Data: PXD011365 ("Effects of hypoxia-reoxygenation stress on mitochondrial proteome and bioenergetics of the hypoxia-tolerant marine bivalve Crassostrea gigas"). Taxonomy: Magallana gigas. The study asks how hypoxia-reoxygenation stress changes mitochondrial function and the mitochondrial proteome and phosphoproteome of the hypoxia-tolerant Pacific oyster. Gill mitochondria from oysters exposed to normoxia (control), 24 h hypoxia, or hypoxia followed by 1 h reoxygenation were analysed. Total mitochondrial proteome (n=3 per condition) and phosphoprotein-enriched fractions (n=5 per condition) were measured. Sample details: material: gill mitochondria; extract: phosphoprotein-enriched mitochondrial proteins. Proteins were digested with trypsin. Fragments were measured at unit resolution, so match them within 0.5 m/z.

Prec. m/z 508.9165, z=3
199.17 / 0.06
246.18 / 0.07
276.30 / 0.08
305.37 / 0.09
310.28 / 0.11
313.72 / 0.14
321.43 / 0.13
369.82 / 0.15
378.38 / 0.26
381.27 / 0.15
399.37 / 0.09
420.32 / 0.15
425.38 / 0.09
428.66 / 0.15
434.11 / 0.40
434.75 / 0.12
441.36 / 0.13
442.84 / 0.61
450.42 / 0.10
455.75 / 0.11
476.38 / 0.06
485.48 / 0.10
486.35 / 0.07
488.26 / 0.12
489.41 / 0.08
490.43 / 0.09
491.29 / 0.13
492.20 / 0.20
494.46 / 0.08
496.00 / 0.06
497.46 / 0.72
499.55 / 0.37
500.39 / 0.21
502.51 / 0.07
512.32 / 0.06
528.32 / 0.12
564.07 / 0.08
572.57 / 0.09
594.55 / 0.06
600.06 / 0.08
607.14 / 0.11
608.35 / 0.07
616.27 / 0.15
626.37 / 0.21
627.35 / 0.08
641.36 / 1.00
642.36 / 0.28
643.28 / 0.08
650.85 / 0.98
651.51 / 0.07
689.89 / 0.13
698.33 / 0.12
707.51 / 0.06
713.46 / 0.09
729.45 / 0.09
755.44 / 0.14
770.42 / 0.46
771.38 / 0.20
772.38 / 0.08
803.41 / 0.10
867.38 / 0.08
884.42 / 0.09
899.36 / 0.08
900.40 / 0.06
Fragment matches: {"y2": 310.28, "y3": 381.27, "y5": 641.36, "y5^2": 321.43, "y6": 770.42, "y7": 899.36, "y7^2": 450.42, "b3": 399.37, "b4": 512.32, "b5": 626.37, "b5^2": 313.72, "b6": 755.44, "b6^2": 378.38, "b7": 884.42, "b7^2": 442.84, "b11^2": 689.89, "b8-18^2": 499.55, "b5 isotope": 627.35, "y5 isotope": 642.36, "y6 isotope": 771.38}
Matches:
* IRELNEEMEAYK: secure
Mods: none
Molecular formula: C65H105N17O23S
Order taken from the database: I1-E3, M8-E9